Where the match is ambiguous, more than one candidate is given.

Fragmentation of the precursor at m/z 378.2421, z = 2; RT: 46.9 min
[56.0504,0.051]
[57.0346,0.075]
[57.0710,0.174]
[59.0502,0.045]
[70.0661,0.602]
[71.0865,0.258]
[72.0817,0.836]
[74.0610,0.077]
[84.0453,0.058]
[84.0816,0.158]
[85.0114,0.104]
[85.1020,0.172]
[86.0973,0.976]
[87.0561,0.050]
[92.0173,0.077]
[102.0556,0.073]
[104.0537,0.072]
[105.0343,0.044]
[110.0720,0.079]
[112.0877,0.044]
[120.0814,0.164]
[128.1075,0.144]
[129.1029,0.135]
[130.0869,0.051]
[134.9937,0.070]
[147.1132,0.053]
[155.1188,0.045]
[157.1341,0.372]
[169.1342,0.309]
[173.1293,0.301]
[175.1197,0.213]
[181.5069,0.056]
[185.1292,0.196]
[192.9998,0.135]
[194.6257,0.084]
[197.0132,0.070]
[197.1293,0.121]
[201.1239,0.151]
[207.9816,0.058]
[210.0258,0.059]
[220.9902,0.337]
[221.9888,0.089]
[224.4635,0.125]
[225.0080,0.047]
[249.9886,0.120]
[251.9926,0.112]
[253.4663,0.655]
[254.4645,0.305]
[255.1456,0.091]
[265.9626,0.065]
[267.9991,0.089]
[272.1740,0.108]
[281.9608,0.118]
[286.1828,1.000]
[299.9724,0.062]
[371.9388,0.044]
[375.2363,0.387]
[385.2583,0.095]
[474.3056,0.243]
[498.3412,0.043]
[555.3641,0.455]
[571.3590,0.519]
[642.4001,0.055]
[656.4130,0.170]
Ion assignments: 175.1197 = y1 +R, 272.1740 = y2 +P, 385.2583 = y3 +I, 498.3412 = y4 +I, 555.3641 = y5 +G, 656.4130 = y6 +T, 201.1239 = b2 +VT, 255.1456 = y2-17, 173.1293 = a2, 70.0661 = immonium P, 72.0817 = immonium V, 74.0610 = immonium T, 86.0973 = immonium L/I, 112.0877 = immonium R-17
Interpretation: VTGIIPR (prob. 0.99)
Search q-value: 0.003; Observed mass: 754.470 Da; Order not fixed by the main ion series: none

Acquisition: Protease: trypsin. The instrument used was Q Exactive.